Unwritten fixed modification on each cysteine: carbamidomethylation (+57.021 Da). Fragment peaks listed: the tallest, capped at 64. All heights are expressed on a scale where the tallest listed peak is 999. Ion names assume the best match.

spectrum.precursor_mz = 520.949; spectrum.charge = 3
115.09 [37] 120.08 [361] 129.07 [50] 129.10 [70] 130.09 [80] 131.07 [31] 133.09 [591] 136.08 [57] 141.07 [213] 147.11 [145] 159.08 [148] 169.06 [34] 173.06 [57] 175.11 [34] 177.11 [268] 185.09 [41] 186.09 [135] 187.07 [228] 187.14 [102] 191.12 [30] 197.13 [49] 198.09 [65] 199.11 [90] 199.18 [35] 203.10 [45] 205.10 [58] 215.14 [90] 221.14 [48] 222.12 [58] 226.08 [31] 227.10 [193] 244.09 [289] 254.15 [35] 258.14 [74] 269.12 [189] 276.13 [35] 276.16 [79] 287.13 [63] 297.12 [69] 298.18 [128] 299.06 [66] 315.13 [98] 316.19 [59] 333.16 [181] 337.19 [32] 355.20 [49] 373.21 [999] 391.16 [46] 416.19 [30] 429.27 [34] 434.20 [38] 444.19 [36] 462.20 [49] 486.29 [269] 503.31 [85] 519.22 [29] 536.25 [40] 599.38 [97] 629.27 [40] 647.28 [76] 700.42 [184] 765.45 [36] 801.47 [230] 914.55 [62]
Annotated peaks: 120.08 = Imm-F; 129.07 = int(GA); 129.10 = y1-H2O+; 130.09 = y1-NH3+; 147.11 = y1+; 159.08 = a2+; 169.06 = b2-H2O+; 173.06 = int(DG); 175.11 = int(TT-CO); 185.09 = int(TT-H2O); 186.09 = int(GQ); 187.07 = b2+; 187.14 = int(IT-CO); 197.13 = int(IT-H2O); 199.11 = int(PE-CO); 203.10 = int(TT); 205.10 = int(FG); 215.14 = int(IT); 226.08 = b3-H2O+; 227.10 = int(PE); 244.09 = b3+; 258.14 = y2-H2O+; 276.13 = int(GAF); 276.16 = y2+; 287.13 = a4+; 297.12 = b4-H2O+; 298.18 = int(ITT-H2O); 315.13 = b4+; 316.19 = int(ITT); 333.16 = int(FGQ); 355.20 = y3-H2O+; 373.21 = y3+; 391.16 = int(DGAF); 429.27 = int(ITTI); 434.20 = a5+; 444.19 = b5-H2O+; 462.20 = b5+; 486.29 = y4+; 519.22 = b6+; 599.38 = y5+; 629.27 = b7-H2O+; 647.28 = b7+; 700.42 = y6+; 801.47 = y7+; 914.55 = y8+
Putative peptide: ADGAFGQITTILPEK (prob. 0.99)
Matched intensity: 73%
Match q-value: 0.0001
Source protein: Beta-lactamase (RIL182_02965, C7GA96)
Residues: 262-276
Taxon: Roseburia intestinalis

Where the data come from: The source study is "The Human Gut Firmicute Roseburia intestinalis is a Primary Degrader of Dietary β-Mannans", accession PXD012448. The sample is from Roseburia intestinalis L1-82. Conditions of this sample: strain: L1-82; genome: PRJNA30005; medium: YCFA with 0.5% glucose; time: mid-exponential phase. The protein sample was treated with trypsin for digestion. The instrument was Q Exactive, and the fragmentation method was HCD.